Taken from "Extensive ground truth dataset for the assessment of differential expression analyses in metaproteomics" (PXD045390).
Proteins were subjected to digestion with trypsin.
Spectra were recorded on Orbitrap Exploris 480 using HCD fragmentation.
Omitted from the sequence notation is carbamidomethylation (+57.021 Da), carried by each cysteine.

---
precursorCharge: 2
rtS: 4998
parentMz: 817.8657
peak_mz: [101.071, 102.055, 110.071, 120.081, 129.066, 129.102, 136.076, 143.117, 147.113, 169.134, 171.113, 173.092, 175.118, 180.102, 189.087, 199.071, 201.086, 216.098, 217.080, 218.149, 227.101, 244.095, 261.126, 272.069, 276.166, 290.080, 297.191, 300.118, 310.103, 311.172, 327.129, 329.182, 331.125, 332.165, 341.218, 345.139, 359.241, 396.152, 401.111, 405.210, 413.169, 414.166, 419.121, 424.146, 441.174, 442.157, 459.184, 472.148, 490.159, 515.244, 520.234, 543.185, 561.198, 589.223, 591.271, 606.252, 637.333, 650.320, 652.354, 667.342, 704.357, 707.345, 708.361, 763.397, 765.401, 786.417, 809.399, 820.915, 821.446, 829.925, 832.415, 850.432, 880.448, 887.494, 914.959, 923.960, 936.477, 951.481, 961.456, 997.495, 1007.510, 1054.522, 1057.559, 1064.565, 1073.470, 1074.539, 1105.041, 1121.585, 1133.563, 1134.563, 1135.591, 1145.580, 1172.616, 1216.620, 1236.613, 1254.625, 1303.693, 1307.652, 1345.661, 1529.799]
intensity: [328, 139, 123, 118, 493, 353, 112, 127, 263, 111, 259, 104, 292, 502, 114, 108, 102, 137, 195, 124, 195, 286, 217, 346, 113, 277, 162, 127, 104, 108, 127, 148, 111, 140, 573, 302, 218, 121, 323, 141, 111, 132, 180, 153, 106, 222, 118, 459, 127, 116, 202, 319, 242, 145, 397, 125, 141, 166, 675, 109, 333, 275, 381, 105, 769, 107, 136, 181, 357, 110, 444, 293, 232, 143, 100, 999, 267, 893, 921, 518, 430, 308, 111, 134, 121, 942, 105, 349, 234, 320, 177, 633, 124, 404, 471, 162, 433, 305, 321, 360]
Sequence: ECEAALEQLADETR, 99%
Modifications: only the fixed ones | Molecular formula: C65H107N19O28S | Precursor mass error: -5.2 ppm | Bonds covered: 12 of 13
What each peak is: y1 = 175.118 | y2 = 276.166 | y3 = 405.210 | y4 = 520.234 | y5 = 591.271 | y6 = 704.357 | y7 = 832.415 | y8 = 961.456 | y9 = 1074.539 | y10 = 1145.580 | y11 = 1216.620 | y12 = 1345.661 | b2 = 290.080 | b3 = 419.121 | b4 = 490.159 | b5 = 561.198 | b2-H2O = 272.069 | b3-H2O = 401.111 | b4-H2O = 472.148 | b5-H2O = 543.185 | a1 = 102.055 | imm(Q) = 101.071
Probably co-isolated: VAGTADGITSLQM(+15.99)DIK (2+, m/z 818.41): y1 = 147.113 | b2 = 171.113 | b4 = 329.182 | b6 = 515.244 | y5 = 650.320 | y6 = 763.397 | y7 = 850.432 | y8 = 951.481 | y9 = 1064.565 | y10 = 1121.585 | y11 = 1236.613 | y12 = 1307.652